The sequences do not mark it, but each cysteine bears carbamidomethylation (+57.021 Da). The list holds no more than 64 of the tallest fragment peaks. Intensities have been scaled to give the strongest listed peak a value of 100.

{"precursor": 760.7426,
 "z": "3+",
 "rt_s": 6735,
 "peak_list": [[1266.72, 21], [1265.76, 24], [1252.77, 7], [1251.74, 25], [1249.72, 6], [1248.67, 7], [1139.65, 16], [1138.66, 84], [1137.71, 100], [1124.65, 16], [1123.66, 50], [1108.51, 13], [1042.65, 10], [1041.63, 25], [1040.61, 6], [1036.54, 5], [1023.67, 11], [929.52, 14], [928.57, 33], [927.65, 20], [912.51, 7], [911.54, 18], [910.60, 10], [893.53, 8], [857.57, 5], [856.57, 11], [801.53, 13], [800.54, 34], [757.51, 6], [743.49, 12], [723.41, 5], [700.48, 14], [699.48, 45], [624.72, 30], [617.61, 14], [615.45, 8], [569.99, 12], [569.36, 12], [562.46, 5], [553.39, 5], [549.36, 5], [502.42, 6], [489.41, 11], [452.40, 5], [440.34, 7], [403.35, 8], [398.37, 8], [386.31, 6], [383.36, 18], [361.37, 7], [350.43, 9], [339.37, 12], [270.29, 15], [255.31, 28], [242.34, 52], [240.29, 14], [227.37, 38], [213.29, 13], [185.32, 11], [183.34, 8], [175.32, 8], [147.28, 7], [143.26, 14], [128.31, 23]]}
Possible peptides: {"GSLQYEFATEILQTPIQLTK": "very strong"}
Chemical formula: C104H166N24O33
Monoisotopic mass: 2279.2049 Da
Mass error: +0.5 ppm
Matched intensity: 32%
Backbone bonds with an ion: 9 of 19
Observed mass: 2279.206 Da
Residues the ladder does not order: G1-Q4, E6-I11, P15-I16, L18-T19
Assigned peaks: 147.28 y1, 361.37 y3, 489.41 y4, 699.48 y6, 350.43 y6 2+, 800.54 y7, 928.57 y8, 1041.63 y9, 386.31 b4, 549.36 b5, 910.60 y8-H2O, 911.54 y8-NH3, 1023.67 y9-H2O, 1265.76 y11-H2O, 240.29 b3-H2O, 1108.51 b10-H2O, 700.48 y6 13C, 801.53 y7 13C, 912.51 y8-NH3 13C, 929.52 y8 13C, 1042.65 y9 13C, 1266.72 y11-H2O 13C

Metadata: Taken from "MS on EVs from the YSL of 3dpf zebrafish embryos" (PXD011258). Biological source: Danio rerio. Embryos dissociated with collagenase I; exosomes isolated from supernatant by ultracentrifugation; GFP-trap enrichment; nanoLC C18 100 min gradient on Orbitrap Fusion, HCD with ion trap MS2. Experimental condition: material: extracellular vesicles. Protein cleavage by trypsin. Acquired on LTQ Orbitrap with HCD. Fragment m/z values are accurate only to about 0.5.